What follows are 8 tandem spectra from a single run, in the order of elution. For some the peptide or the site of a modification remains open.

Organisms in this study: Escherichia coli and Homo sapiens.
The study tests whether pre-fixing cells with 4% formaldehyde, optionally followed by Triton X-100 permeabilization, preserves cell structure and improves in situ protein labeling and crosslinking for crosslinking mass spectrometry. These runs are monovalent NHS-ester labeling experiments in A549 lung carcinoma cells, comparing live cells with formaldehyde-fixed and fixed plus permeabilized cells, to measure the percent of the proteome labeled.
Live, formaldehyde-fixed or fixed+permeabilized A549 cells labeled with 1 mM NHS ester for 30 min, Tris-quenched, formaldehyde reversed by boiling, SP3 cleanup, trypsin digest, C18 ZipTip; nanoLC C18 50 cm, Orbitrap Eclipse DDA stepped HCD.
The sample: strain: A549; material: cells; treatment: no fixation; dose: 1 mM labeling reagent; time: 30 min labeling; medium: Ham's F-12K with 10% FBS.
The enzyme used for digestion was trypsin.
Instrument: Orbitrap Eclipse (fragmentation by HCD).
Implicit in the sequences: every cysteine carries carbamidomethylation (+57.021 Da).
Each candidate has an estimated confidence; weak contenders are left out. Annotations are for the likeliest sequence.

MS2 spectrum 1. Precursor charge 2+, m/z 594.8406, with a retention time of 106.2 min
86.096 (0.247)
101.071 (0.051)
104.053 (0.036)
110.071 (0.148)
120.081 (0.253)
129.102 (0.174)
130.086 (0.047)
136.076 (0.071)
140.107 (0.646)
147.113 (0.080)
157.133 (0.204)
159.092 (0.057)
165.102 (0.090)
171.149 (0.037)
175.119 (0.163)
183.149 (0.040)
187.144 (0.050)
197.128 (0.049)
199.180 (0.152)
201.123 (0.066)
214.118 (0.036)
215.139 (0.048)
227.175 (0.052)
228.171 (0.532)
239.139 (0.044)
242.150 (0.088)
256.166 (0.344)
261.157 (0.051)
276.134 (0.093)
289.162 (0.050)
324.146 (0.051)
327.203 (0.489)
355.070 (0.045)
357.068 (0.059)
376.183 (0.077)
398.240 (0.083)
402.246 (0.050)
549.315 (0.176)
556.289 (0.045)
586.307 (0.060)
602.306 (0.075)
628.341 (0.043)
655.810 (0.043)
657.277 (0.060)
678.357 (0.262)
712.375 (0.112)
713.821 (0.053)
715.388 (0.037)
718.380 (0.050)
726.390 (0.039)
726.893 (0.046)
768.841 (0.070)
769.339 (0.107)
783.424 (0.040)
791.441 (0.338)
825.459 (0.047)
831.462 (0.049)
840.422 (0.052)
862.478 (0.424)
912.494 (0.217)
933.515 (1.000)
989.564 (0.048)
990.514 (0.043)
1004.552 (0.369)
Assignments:
933.515 → y8
228.171 → a2
327.203 → b3
862.478 → y7
1004.552 → y9
256.166 → b2
791.441 → y6
678.357 → y5
120.081 → imm. F
86.096 → imm. L/I
157.133 → a1
549.315 → y4
175.119 → y1
398.240 → b4
289.162 → y2
402.246 → y3
239.139 → b2-17
214.118 → internal AAA
Putative IDs:
1. K[Propionyl]AAALEFLNR, 0.80
2. [Propionyl]-KAAALEFLNR, 0.10
Protein: Stress-induced-phosphoprotein 1 (STIP1, P31948); Protein positions: 78-87; Precursor neutral mass: 1187.667 Da

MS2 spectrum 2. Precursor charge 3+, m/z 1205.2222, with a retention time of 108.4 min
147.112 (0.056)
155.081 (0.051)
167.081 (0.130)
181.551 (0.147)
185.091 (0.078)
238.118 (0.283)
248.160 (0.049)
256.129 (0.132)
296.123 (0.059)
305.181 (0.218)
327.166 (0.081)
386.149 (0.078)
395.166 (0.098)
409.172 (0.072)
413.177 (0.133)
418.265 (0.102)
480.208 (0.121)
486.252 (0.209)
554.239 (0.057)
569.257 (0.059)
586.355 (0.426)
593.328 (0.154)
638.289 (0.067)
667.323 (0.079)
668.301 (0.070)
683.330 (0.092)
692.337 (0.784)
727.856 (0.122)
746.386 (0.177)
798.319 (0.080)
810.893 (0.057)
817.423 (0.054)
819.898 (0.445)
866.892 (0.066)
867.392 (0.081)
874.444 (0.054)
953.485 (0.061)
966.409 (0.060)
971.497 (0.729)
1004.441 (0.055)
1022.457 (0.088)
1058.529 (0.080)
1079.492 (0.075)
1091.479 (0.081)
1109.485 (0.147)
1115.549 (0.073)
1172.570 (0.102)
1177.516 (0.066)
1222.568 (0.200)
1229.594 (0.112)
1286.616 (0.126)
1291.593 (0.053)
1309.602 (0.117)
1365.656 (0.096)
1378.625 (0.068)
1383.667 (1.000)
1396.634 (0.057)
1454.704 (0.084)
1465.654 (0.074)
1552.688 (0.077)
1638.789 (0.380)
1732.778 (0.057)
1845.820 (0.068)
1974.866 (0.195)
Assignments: -
Putative IDs: no peptide assigned
Precursor neutral mass: 3612.645 Da

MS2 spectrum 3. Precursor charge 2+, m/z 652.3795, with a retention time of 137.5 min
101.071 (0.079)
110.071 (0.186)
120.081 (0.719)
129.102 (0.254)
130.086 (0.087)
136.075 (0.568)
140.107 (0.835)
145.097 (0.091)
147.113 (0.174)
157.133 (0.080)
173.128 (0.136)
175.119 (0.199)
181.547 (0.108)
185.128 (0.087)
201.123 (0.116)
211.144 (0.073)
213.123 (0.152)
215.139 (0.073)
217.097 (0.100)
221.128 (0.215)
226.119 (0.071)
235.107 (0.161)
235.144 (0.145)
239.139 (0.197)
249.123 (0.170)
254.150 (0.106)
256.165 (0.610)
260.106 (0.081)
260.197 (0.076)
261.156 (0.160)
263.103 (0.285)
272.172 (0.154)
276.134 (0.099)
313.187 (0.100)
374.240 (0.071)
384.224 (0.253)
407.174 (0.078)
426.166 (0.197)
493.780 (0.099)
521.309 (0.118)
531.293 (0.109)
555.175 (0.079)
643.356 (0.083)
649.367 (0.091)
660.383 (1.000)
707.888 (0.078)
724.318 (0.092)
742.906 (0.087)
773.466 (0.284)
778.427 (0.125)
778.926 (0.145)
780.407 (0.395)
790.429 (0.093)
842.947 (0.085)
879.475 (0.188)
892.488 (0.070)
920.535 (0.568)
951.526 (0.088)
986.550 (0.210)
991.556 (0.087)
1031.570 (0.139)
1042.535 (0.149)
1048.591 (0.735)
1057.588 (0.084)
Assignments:
660.383 → y5
1048.591 → y8
120.081 → imm. F
256.165 → b2
920.535 → y7
773.466 → y6
384.224 → b3
175.119 → y1
239.139 → b2-17
1031.570 → y8-17
531.293 → b4
643.356 → y5-17
101.071 → imm. Q
Putative IDs:
1. AK[Propionyl]QFLPFLQR, 0.90
PTMs: propionylation on K2; Formula: C63H98N16O14; Monoisotopic mass: 1302.7448 Da; Bonds covered: 5 of 9; Protein: Staphylococcal nuclease domain-containing protein 1 (SND1, Q7KZF4); Protein positions: 514-523; Precursor neutral mass: 1302.744 Da

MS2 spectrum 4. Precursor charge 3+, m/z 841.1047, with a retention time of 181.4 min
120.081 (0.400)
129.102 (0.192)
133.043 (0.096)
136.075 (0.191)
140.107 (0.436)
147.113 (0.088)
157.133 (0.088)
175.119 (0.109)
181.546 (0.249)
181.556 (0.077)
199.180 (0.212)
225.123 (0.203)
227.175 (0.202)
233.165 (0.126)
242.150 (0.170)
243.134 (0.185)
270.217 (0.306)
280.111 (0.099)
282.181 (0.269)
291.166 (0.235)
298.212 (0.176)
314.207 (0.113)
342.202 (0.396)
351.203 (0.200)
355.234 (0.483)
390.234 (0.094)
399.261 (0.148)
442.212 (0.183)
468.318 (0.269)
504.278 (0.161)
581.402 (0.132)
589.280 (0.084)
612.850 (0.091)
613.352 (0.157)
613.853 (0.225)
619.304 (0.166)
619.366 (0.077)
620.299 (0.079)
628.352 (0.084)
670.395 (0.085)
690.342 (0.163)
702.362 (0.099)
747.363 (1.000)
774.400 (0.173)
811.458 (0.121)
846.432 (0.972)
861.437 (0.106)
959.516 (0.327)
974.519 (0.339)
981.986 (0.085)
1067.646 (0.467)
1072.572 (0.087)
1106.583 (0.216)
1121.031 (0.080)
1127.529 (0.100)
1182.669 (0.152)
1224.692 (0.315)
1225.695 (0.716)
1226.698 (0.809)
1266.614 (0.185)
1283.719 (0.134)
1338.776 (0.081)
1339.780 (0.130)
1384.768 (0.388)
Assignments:
747.363 → y8
846.432 → y9
355.234 → b3
120.081 → imm. F
342.202 → internal LLD
974.519 → b8
959.516 → y10
282.181 → internal PK[Propionyl]
468.318 → b4
291.166 → y3
1106.583 → y11
199.180 → a2
227.175 → b2
129.102 → y1-18
136.075 → imm. Y
1266.614 → y12
442.212 → internal PK[Propionyl]C
774.400 → y14^2
242.150 → internal IQ
619.304 → y6
690.342 → y7
504.278 → y5
581.402 → b5
811.458 → b7
702.362 → internal PK[Propionyl]CFI
133.043 → imm. C(cam)
390.234 → y4
147.113 → y1
589.280 → internal PK[Propionyl]CF
628.352 → b10^2
Putative IDs:
1. IIQLLDDYPK[Propionyl]CFIVGADNVGSK, 0.90
PTMs: propionylation on K10; Formula: C114H181N27O35S; Monoisotopic mass: 2520.2934 Da; Bonds covered: 17 of 21; Precursor neutral mass: 2520.292 Da

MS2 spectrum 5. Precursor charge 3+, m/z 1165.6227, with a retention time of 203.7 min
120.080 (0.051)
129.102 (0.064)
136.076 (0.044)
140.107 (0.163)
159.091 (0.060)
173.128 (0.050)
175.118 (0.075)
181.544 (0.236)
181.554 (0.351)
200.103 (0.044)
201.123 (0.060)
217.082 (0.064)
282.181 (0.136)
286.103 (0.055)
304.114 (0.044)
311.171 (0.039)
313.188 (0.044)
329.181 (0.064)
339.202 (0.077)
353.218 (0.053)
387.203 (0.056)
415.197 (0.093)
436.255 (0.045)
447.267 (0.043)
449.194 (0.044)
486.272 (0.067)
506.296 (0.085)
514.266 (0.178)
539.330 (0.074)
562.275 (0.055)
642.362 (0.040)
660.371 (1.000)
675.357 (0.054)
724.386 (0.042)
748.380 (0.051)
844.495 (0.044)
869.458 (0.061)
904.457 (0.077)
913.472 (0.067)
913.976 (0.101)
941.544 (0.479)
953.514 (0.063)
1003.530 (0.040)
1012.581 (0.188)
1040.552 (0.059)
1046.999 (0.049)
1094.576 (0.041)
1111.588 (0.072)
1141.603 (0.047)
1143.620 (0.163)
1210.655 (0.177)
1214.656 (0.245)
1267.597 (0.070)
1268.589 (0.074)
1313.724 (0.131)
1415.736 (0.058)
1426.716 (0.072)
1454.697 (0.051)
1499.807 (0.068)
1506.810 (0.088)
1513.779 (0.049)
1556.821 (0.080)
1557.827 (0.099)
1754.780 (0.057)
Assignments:
660.371 → y6
941.544 → y8
1214.656 → y11
1012.581 → y9
514.266 → internal PGPYV
1210.655 → b11
1143.620 → y10
282.181 → internal PK[Propionyl]
1313.724 → y12
913.976 → b17^2 iso1
1557.827 → y14 iso1
415.197 → internal PGPY
506.296 → y4
1556.821 → y14
339.202 → internal K[Propionyl]PG
1426.716 → b13
1111.588 → b10
1499.807 → y13
913.472 → b17^2
329.181 → b3
129.102 → y1-18
217.082 → internal SE
953.514 → b8
159.091 → imm. W
201.123 → internal LS
1040.552 → b9
286.103 → internal SES-18
353.218 → internal APK[Propionyl]
120.080 → imm. F
748.380 → b14-18^2
173.128 → internal LS-28
436.255 → internal PK[Propionyl]PG
313.188 → internal IQA
136.076 → imm. Y
200.103 → internal QA
844.495 → y7
304.114 → internal SES
311.171 → b3-18
Putative IDs:
1. GSK[Propionyl]LFNHLSAVSESIQALGWVAMAPK[Propionyl]PGPYVK, 0.90
PTMs: propionylation on K3 and propionylation on K26; Formula: C162H252N40O44S; Monoisotopic mass: 3493.8432 Da; Bonds covered: 17 of 31; Protein: Adenylyl cyclase-associated protein 1 (CAP1, Q01518); Protein positions: 124-155; Precursor neutral mass: 3493.846 Da

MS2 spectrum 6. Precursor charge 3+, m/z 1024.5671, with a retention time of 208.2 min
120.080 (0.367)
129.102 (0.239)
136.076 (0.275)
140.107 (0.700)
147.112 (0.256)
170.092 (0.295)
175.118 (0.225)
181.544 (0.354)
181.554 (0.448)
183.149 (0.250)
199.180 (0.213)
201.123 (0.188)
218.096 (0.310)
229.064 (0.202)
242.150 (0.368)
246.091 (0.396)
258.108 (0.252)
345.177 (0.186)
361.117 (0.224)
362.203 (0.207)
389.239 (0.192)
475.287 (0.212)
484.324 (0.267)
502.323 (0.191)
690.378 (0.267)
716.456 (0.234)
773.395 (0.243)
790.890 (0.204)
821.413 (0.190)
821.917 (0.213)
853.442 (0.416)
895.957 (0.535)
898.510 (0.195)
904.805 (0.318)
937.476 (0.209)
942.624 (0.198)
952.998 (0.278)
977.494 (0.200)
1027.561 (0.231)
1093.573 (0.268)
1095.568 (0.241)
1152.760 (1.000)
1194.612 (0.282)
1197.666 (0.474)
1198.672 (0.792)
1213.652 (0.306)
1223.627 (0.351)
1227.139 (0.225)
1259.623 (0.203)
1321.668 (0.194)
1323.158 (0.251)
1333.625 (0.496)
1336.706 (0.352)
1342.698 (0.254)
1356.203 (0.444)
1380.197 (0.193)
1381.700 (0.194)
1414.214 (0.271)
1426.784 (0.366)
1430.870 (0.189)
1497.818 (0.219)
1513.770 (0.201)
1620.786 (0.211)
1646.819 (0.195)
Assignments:
1152.760 → y10
120.080 → imm. F
1213.652 → b10
136.076 → imm. Y
147.112 → y1
1342.698 → b11
129.102 → y1-18
716.456 → y6
1027.561 → b8
821.917 → b14^2 iso1
1513.770 → b13
942.624 → y8
898.510 → b7
1381.700 → b12-18
389.239 → y3
502.323 → y4
821.413 → b14^2
Putative IDs:
1. RPAEK[Propionyl]FLESVEGNQNYPLLLLTLLEK at M+1, 0.40
Precursor neutral mass: 3070.679 Da (M+1 peak)

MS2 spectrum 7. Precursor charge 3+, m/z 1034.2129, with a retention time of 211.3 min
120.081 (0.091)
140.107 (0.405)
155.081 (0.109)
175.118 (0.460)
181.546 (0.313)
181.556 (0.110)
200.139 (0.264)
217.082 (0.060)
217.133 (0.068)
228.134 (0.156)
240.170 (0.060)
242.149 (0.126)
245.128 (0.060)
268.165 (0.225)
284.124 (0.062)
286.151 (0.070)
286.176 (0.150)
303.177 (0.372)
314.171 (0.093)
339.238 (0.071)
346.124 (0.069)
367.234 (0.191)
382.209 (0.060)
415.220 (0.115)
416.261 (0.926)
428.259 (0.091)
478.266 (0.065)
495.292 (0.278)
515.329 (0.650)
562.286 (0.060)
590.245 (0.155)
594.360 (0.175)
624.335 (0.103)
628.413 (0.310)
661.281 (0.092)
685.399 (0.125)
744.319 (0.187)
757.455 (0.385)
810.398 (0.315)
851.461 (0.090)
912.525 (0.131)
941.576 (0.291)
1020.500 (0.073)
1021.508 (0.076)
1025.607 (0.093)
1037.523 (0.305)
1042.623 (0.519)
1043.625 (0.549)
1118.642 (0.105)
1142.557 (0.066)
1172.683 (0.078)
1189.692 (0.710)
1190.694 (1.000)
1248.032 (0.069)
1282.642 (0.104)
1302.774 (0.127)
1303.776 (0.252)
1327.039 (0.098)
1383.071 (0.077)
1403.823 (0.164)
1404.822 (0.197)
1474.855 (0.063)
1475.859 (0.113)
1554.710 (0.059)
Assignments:
1190.694 → y9 iso1
416.261 → y3
1189.692 → y9
515.329 → y4
1043.625 → y8 iso1
1042.623 → y8
175.118 → y1
757.455 → y6
303.177 → y2
628.413 → y5
1037.523 → b10
941.576 → y7
495.292 → b5
200.139 → a2
268.165 → internal LPG
1404.822 → y11 iso1
367.234 → internal PGLV
594.360 → b6
1403.823 → y11
228.134 → b2
590.245 → internal PFSEE
286.176 → internal TK[Propionyl]
1302.774 → y10
242.149 → internal LQ
415.220 → internal TK[Propionyl]E
1475.859 → y12 iso1
155.081 → internal PG
624.335 → internal PGLVQE
314.171 → internal K[Propionyl]E
661.281 → internal PFSEEA
120.081 → imm. F
851.461 → b8
1021.508 → b10-17 iso1
1020.500 → b10-17
286.151 → y2-17
346.124 → internal SEE
217.133 → internal PF-28
478.266 → b5-17
1474.855 → y12
284.124 → internal GEP
217.082 → internal SE
245.128 → internal PF
562.286 → internal FTK[Propionyl]E
382.209 → b4
Putative IDs:
1. NLPGLVQEGEPFSEEATLFTK[Propionyl]ELVLQR, 0.90
PTMs: propionylation on K21; Formula: C140H222N34O45; Monoisotopic mass: 3099.6128 Da; Bonds covered: 18 of 26; Protein: Staphylococcal nuclease domain-containing protein 1 (SND1, Q7KZF4); Protein positions: 566-592; Precursor neutral mass: 3099.617 Da

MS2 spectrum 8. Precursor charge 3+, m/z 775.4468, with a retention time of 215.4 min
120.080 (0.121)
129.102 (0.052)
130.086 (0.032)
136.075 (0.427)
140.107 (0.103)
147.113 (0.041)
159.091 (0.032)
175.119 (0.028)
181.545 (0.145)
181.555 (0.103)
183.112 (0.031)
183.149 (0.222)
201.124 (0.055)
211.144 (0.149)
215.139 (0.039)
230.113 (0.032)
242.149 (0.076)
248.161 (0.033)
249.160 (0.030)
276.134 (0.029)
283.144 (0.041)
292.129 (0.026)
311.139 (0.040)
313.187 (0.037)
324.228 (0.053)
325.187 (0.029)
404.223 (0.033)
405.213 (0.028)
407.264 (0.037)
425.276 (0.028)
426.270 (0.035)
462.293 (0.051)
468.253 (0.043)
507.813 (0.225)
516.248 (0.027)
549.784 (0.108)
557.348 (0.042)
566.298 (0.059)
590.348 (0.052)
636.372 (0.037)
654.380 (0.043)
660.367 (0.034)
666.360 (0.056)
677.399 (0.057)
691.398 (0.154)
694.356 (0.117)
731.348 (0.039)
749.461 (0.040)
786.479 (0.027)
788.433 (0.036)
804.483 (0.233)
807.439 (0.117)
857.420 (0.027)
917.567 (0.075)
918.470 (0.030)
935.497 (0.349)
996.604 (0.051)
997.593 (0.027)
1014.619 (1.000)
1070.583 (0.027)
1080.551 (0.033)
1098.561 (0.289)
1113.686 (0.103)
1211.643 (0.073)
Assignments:
1014.619 → y9
136.075 → imm. Y
935.497 → b8
1098.561 → b9
804.483 → y7
507.813 → y9^2
183.149 → internal PI-28
691.398 → y6
211.144 → internal PI
120.080 → imm. F
807.439 → b7
694.356 → b6
549.784 → b9^2
1113.686 → y10
242.149 → internal K[Propionyl]G
917.567 → y8
1211.643 → b10
566.298 → b4
666.360 → a6
324.228 → internal PIL
129.102 → y1-18
590.348 → y5
462.293 → y4
996.604 → y9-18
654.380 → internal PILTQT
468.253 → b8^2
557.348 → y10^2
147.113 → y1
283.144 → a2
311.139 → b2
215.139 → internal LT
313.187 → internal AK[Propionyl]G
426.270 → internal K[Propionyl]GAL
1080.551 → b9-18
404.223 → b7^2
248.161 → y2
130.086 → y1-17
230.113 → internal TQ
918.470 → b8-17
405.213 → internal LQY
425.276 → internal PILT
786.479 → y7-18
997.593 → y9-17
292.129 → internal QY
Putative IDs:
1. FYAK[Propionyl]GALQYLVPILTQTLTK, 0.70
Precursor neutral mass: 2323.319 Da